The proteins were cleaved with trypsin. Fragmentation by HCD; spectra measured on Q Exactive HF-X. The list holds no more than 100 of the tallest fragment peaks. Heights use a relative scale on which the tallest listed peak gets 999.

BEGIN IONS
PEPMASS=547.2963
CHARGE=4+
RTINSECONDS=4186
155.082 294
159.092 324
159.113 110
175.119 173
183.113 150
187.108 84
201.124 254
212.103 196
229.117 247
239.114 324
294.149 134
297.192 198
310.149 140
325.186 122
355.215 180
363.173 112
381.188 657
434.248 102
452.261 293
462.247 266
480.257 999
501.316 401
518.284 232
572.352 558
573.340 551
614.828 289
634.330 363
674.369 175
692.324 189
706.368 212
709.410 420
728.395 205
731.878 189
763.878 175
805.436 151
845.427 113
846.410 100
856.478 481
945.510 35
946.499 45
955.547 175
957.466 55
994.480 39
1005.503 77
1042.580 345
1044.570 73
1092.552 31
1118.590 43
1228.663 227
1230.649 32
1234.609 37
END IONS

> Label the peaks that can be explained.
y1 +R 175.119
y5 501.316
y6 +A 572.352
y7 +H 709.410
y8 +F 856.478
y9 +V 955.547
y10 +S 1042.580
y11 +W 1228.663
y11++ 614.828
y14++ +GGI 728.395
y15+++ +P 518.284
y16++ +G 805.436
b2 +HT 239.114
b3 +A 310.149
b4 +A 381.188
b5 +V 480.257
b7 +PG 634.330
b10 +PGG 845.427
b4-H2O 363.173
b5-H2O 462.247
a5 452.261
int PG 155.082
int SV-CO 159.113
int SV 187.108
int GPG 212.103
int AVPG 325.186
Imm-W 159.092

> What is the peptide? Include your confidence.
HTAAVPGPGGIWSVFHAGVIGR 99%